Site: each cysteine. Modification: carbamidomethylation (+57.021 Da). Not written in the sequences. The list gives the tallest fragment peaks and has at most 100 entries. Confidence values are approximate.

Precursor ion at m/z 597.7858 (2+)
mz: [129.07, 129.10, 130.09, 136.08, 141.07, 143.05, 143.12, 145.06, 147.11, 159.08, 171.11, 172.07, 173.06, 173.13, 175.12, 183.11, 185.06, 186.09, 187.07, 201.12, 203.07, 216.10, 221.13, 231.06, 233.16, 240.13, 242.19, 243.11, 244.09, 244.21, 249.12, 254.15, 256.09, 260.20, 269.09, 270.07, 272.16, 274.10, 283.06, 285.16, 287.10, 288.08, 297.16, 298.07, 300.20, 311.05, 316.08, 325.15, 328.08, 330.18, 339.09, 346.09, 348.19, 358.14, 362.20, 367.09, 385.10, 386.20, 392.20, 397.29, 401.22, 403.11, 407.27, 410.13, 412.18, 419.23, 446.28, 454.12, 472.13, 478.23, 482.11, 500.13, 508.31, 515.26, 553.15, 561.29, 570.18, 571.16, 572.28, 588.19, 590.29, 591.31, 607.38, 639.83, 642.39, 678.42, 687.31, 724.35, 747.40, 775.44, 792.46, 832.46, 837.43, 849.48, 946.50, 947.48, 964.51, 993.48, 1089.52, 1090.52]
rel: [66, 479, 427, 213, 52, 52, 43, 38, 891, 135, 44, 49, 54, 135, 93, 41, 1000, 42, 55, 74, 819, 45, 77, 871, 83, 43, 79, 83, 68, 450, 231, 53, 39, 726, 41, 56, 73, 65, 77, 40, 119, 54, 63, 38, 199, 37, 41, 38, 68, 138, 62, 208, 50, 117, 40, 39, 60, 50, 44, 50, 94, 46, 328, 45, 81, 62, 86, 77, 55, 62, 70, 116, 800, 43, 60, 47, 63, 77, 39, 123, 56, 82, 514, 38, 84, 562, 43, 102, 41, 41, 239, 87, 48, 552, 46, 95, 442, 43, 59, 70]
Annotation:
147.11	y1
260.20	y2
407.27	y3
508.31	y4
607.38	y5
678.42	y6
792.46	y7
849.48	y8
964.51	y9
231.06	b2
346.09	b3
403.11	b4
588.19	b6
129.10	y1-H2O
130.09	y1-NH3
242.19	y2-H2O
775.44	y7-NH3
832.46	y8-NH3
946.50	y9-H2O
947.48	y9-NH3
328.08	b3-H2O
385.10	b4-H2O
500.13	b5-NH3
570.18	b6-H2O
571.16	b6-NH3
203.07	a2
143.12	internal-AV-CO
145.06	internal-DG-CO
171.11	internal-AV
172.07	internal-GN
173.06	internal-DG
173.13	internal-VT-CO
183.11	internal-VT-H2O
186.09	internal-NA
201.12	internal-VT
221.13	internal-TF-CO
243.11	internal-GNA
249.12	internal-TF
254.15	internal-AVT-H2O
272.16	internal-AVT
285.16	internal-NAV
287.10	internal-DGN
288.08	internal-DDG
330.18	internal-VTF-H2O
348.19	internal-VTF
358.14	internal-DGNA
386.20	internal-NAVT
419.23	internal-AVTF
Shortlist: {"DDDGNAVTFIK": "99%"}
Modified residues: none
Chemical formula: C51H79N13O20
Calculated mass: 1193.5564 Da
Matched intensity: 69%
Bonds covered: 9 of 10
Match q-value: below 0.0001
Organism: Entamoeba histolytica
Neutral mass: 1193.557 Da

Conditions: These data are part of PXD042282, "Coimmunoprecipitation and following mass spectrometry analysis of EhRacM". Sample from Entamoeba histolytica HM-1:IMSS. Recorded for this sample: strain: HM-1:IMSS; material: trophozoites; genotype: empty vector (pEhEx-HA mock); treatment: DSP crosslinking; medium: BIS medium; extract: anti-HA co-immunoprecipitation eluate. Digestion was done with trypsin. The measurements were made on Orbitrap Fusion Lumos.